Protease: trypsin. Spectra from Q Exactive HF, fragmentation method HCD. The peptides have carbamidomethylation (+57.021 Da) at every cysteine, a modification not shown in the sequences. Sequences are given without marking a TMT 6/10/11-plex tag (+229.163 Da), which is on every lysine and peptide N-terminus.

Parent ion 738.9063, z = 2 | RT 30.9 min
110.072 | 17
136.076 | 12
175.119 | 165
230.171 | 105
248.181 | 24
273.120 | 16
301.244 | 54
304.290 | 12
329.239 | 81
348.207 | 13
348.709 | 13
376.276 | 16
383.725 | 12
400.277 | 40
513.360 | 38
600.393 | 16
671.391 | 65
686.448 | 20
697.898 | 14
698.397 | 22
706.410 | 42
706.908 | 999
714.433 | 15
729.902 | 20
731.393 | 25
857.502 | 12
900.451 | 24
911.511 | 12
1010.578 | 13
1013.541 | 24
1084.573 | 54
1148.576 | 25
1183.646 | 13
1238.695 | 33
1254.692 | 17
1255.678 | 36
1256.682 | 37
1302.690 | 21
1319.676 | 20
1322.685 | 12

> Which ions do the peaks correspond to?
y1+	175.119
y10+	1148.576
b1+	329.239
b2+	400.277
b3+	513.360
b4+	600.393
b5+	714.433
b10+	1302.690
y2-NH3+	273.120
y8-CH4SO+	900.451
y9-CH4SO+	1013.541
y10-CH4SO+	1084.573
b7-CH4SO+	911.511
b8-CH4SO+	1010.578
b10-CH4SO+	1238.695
a1+	301.244
p-CH4SO++	706.908
p-H2O++	729.902
intact tag	230.171

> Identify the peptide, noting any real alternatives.
  VALSNM[+15.9949]NVIDR: 0.99

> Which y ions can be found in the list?
y1 and y10.

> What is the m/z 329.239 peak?
The signal at m/z 329.239 is annotated b1+: the first residue (V), charge 1+.

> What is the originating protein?
Aminopeptidase (Npepps, F1M9V7), residues 212 to 222.

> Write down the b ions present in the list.
b1, b2, b3, b4, b5 and b10.